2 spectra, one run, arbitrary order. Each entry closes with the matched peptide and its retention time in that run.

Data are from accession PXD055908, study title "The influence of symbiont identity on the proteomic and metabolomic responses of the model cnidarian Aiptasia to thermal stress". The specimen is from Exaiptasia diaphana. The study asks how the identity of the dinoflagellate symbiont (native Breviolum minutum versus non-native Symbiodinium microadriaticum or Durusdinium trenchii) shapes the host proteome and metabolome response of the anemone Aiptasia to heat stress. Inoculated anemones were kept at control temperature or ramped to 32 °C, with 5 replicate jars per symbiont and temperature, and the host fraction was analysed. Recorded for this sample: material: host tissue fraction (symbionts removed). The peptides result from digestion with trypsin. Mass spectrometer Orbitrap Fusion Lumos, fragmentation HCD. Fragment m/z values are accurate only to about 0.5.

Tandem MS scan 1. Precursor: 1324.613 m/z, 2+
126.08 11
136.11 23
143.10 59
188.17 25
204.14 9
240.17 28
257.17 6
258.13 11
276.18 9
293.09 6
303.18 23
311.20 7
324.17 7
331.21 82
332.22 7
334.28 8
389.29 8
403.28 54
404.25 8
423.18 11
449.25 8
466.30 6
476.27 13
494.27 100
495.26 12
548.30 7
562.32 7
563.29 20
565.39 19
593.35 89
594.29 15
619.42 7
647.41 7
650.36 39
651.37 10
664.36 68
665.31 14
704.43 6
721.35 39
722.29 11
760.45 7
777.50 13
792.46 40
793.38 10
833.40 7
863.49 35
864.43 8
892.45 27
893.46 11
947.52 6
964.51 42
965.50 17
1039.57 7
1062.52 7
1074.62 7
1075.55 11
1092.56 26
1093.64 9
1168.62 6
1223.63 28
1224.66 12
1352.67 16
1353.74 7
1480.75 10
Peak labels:
Y immonium 136.11
a1 143.10
y2-H2O 258.13
y2 276.18
a2 303.18
b2 331.21
y3 389.29
a3 466.30
y4 or b3-H2O 476.27
b3 494.27
b3 13C 495.26
y5 563.29
a4 565.39
b4 593.35
b4 13C 594.29
b5-NH3 647.41
y6 650.36
y6 13C 651.37
b5 664.36
b5 13C 665.31
y7-NH3 704.43
y7 721.35
y7 13C 722.29
b6-NH3 760.45
b6 777.50
y8 792.46
y8 13C 793.38
y9 863.49
b7 892.45
b7 13C 893.46
y10-NH3 947.52
y10 964.51
y10 13C 965.50
b8 1039.57
y11-H2O 1074.62
y11-NH3 1075.55
y11 1092.56
y11 13C 1093.64
b9 1168.62
y12 1223.63
y12 13C 1224.66
y13 1352.67
y13 13C 1353.74
y14 1480.75
Candidate: [+57.0215]-LC[+57.0215]YVALDFEQEMQTAAASSSLEK
Confidence in the match: 90%
Next best: -
tR = 73.5 min

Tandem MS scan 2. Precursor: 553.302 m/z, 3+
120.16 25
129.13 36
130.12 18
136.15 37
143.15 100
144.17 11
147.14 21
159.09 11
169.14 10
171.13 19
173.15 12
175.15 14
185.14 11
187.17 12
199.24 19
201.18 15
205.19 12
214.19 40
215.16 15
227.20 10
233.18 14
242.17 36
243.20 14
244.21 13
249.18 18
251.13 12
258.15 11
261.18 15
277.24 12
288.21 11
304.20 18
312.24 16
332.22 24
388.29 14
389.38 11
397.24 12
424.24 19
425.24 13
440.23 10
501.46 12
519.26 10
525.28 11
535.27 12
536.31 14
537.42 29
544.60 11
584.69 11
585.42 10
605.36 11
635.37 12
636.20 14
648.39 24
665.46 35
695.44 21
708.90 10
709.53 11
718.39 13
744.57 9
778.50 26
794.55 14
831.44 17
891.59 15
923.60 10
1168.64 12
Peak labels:
F immonium 120.16
y1-H2O 129.13
a1 143.15
y1 147.14
b1 171.13
a2 214.19
b2 242.17
y2-NH3 258.15
y3 388.29
y4 501.46
y11^2 584.69
y12^2 635.37
b12^2 636.20
y6 695.44
y13^2 708.90
y14^2 744.57
y7 794.55
y8 923.60
y11 1168.64
Candidate: [+57.0215]-IAFTGSTEVGHIIQK
Confidence in the match: 85%
Next best: -
tR = 42.1 min